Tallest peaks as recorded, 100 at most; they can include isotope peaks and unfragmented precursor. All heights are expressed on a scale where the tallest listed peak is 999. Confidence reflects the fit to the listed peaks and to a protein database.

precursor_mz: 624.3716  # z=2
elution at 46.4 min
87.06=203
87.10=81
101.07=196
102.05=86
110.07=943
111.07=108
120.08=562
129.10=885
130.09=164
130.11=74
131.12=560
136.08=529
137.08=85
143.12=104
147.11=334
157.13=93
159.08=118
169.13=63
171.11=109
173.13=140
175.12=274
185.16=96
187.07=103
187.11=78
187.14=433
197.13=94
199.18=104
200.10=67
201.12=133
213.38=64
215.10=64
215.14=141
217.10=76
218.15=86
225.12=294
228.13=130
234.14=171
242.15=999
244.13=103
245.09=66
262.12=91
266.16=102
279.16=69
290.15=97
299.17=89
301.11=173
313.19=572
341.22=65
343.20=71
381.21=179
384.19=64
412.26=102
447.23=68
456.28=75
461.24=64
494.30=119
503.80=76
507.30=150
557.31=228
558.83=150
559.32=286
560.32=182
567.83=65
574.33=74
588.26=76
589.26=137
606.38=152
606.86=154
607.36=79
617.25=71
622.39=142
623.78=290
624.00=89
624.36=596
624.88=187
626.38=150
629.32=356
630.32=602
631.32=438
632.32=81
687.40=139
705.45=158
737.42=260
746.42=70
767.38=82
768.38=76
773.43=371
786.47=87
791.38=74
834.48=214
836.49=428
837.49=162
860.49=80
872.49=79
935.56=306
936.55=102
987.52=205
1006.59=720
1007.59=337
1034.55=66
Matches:
#1 LQAVVDKIFSK - 0.99
Mods: none; Elemental formula: C58H98N14O16; Calculated monoisotopic mass: 1246.7285 Da; Precursor mass error: +0.1 ppm; Intensity explained: 40%; Cleavages seen: 10 of 10; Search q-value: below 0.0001; Source protein: DUF4136 domain-containing protein (SAMN05192540_1841, A0A1H4N593); Position in protein: 158-168; Precursor neutral mass: 1246.729 Da; Residues the ladder does not order: none
Matched peaks:
242.15  b2+
129.10  y1-H2O+
1006.59  y9+
313.19  b3+
120.08  immonium F
836.49  y7+
1007.59  y9+ iso1
147.11  y1+
935.56  y8+
225.12  b2-NH3+
559.32  y10-NH3++
737.42  y6+
101.07  immonium Q
381.21  y3+
234.14  y2+
130.09  y1-NH3+
837.49  y7+ iso1
558.83  y10-H2O++
622.39  y5+
494.30  y4+
936.55  y8+ iso1
412.26  b4+
299.17  QAV internal
503.80  y9++
456.28  VDKI internal
130.11  y1-H2O+ iso1
343.20  VDK internal
567.83  y10++

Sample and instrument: Species: Maribacter sp. MAR_2009_72. Sample details: strain: MAR_2009_72 (DSM 29384); material: cells; medium: HaHa_100V with 0.3 g/L casamino acids; treatment: galactose; dose: 2 g/L; time: harvest at OD600 0.25. Digest: trypsin. Instrument used: Q Exactive HF. Fragmentation used: HCD.